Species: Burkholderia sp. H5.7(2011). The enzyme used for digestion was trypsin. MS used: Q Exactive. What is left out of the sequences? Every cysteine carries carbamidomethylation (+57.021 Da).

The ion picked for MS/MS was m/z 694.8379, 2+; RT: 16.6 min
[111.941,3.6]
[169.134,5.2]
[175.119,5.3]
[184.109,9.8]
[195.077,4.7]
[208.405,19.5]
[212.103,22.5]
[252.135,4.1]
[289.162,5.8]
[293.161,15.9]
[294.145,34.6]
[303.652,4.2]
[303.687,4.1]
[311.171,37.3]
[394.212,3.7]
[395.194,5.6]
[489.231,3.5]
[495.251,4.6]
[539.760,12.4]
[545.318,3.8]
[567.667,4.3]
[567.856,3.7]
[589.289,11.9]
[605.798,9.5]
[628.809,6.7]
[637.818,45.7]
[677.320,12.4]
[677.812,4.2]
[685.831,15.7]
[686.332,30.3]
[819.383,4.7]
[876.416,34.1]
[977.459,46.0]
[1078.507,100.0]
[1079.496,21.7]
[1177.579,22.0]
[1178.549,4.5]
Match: NPVTTGCNQKNR (near certain, 99%)
Elemental formula: C54H93N21O20S | Mass error: -1.0 ppm | Bond coverage: 9 of 11 | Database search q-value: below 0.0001 | Order taken from the database: C7-N8, Q9-K10
Explained peaks: {"y1": 175.119, "a2": 184.109, "b2-NH3": 195.077, "b2": 212.103, "y2": 289.162, "b3-H2O": 293.161, "b3-NH3": 294.145, "b3": 311.171, "b4-H2O": 394.212, "b4-NH3": 395.194, "y8(2+)": 489.231, "b5-H2O": 495.251, "y9(2+)": 539.760, "y4": 545.318, "y10(2+)": 589.289, "y11-H2O(2+)": 628.809, "y11(2+)": 637.818, "precursor-H2O(2+)": 685.831, "precursor-NH3(2+)": 686.332, "y6": 819.383, "y7": 876.416, "y8": 977.459, "y9": 1078.507, "y10": 1177.579}